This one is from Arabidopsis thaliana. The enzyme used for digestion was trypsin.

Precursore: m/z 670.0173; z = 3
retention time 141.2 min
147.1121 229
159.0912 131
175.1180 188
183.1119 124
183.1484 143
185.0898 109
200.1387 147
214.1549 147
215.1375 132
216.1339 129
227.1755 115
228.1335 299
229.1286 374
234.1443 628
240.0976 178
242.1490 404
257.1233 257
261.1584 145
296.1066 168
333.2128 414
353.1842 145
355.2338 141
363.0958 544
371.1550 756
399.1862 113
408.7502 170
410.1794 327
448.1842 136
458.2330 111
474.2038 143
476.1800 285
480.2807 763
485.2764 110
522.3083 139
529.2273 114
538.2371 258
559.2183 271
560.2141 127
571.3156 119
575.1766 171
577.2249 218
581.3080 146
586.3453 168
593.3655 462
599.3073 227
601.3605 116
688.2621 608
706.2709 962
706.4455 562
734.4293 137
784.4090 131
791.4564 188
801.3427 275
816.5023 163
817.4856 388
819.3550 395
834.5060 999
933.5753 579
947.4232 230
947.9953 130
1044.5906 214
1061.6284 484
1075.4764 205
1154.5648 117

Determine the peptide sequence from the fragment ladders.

For precursor m/z 670.0173 and charge 3+: neutral mass 2007.030 Da.

In the y series, reading runs from the C-terminus and begins at water plus a proton (19.018):
y1 147.1121: +128.0943 = K
y2 234.1443: +87.0322 = S
y3 333.2128: +99.0685 = V
y4 480.2807: +147.0679 = F
y5 593.3655: +113.0848 = L/I
y6 706.4455: +113.0800 = L/I
y7 834.5060: +128.0605 = Q
y8 933.5753: +99.0693 = V
y9 1061.6284: +128.0531 = Q
Step from the last y ion to MH+: 946.41 = unidentified residues

Here is the b series, read from the N-terminus and starting from a proton (1.007):
b? 363.0958: +362.0885 = unidentified residues
b? 476.1800: +113.0842 = L/I
b? 577.2249: +101.0449 = T
b? 706.2709: +129.0460 = E
b? 819.3550: +113.0841 = L/I
b? 1075.4764: +256.1214 = maybe Q + Q

b 819.3550 plus y 1061.6284 differs from the neutral mass plus two protons by 128.06 = Q

The steps fix [362.0885]LTELQQVQLLFVSK, where a mass stands for residues that they leave open. Read L as L or I.

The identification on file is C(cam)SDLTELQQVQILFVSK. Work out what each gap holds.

362.0885 Da is C(cam)SD, whose residues add up to 362.090.
Whole peptide: calculated 2007.035 Da, measured 2007.030.

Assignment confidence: 99%
Assignments: y(1) = 147.1121 | y(2) = 234.1443 | y(3) = 333.2128 | y(4) = 480.2807 | y(5) = 593.3655 | y(6) = 706.4455 | y(7) = 834.5060 | y(8) = 933.5753 | y(9) = 1061.6284 | b(3) = 363.0958 | b(4) = 476.1800 | b(5) = 577.2249 | b(6) = 706.2709 | b(7) = 819.3550 | b(9) = 1075.4764 | y(2)-H2O = 216.1339 | y(7)-H2O = 816.5023 | y(7)-NH3 = 817.4856 | y(7)-H2O^2+ = 408.7502 | y(9)-H2O^2+ = 522.3083 | y(10)-H2O^2+ = 586.3453 | b(5)-H2O = 559.2183 | b(6)-H2O = 688.2621 | b(7)-H2O = 801.3427 | a(4) = 448.1842 | internal QV-CO = 200.1387 | internal LQ-CO = 214.1549 | internal LT = 215.1375 | internal IL = 227.1755 | internal QV = 228.1335 | internal QQ-CO = 229.1286 | internal LQ = 242.1490 | internal QQ = 257.1233 | internal LF = 261.1584 | internal QIL = 355.2338